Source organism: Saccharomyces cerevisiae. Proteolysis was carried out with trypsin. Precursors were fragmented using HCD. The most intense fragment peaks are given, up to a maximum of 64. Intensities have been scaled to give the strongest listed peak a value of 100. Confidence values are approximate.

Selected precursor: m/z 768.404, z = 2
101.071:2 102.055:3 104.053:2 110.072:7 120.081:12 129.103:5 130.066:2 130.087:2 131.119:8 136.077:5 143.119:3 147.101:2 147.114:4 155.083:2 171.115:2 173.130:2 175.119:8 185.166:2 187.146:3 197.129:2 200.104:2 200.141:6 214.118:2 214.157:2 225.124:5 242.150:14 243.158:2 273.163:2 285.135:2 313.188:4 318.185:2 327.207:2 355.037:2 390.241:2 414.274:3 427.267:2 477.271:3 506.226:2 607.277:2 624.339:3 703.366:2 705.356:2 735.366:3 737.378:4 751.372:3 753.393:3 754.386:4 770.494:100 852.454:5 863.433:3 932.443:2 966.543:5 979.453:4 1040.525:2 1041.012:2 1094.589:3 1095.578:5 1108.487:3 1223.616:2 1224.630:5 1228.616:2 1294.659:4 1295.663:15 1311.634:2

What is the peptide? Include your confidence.
IQAEELVEFSSGVK [confident]

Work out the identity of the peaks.
101.071 immonium Q; 102.055 immonium E; 120.081 immonium F; 129.103 y1-H2O; 130.087 y1-NH3; 147.114 y1; 214.157 a2; 225.124 b2-NH3; 242.150 b2; 313.188 b3; 390.241 y4; 477.271 y5; 624.339 y6; 703.366 y13-NH3++; 735.366 y7-H2O; 753.393 y7; 852.454 y8; 1094.589 y10; 1223.616 y11; 1294.659 y12

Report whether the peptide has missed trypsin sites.
None.

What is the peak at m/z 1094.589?
At m/z 1094.589 the ion is y10, which denotes the last 10 residues (ELVEFSSGVK), charge 1+.

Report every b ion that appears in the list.
b2 and b3.